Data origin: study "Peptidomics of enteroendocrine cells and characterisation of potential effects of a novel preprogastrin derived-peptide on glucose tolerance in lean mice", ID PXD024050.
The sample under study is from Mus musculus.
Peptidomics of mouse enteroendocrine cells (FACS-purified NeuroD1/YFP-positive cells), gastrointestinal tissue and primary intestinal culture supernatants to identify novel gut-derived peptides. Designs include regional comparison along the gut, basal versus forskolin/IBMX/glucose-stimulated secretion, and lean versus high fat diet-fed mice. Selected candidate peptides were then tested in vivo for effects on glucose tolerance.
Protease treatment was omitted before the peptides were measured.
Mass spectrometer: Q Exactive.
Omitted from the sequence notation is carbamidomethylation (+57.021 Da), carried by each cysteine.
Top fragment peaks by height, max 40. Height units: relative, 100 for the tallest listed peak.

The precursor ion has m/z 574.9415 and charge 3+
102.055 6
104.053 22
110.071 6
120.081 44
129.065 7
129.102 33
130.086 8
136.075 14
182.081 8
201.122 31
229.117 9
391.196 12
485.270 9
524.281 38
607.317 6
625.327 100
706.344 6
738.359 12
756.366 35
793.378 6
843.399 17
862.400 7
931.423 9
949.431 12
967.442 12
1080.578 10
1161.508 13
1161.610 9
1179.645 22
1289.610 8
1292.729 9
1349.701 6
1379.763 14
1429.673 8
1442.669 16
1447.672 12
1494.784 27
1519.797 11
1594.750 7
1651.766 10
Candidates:
1. AGFGTKGSSSSMTSRVY (confidence 99%)
Modifications: none
Theoretical neutral mass: 1721.8043 Da
Error: -0.9 ppm
Cleavages seen: 13 of 16
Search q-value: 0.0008
Protein: Desmin (Des, P31001)
Location: 38-54
Species: Mus musculus
Residues the ladder does not order: G4-T5, G7-S8, S14-R15
Fragment annotation: 104.053 is immonium M, 120.081 is immonium F, 129.065 is b(2)+, 136.075 is immonium Y, 182.081 is y(1)+, 524.281 is y(4)+, 607.317 is y(5)-H2O+, 625.327 is y(5)+, 706.344 is b(8)+, 738.359 is y(6)-H2O+, 756.366 is y(6)+, 793.378 is b(9)+, 843.399 is y(7)+, 862.400 is b(10)-H2O+, 949.431 is b(11)-H2O+, 967.442 is b(11)+, 1161.508 is y(11)+, 1289.610 is y(12)+, 1429.673 is y(14)-H2O+, 1442.669 is b(15)+, 1447.672 is y(14)+, 1594.750 is y(15)+, 1651.766 is y(16)+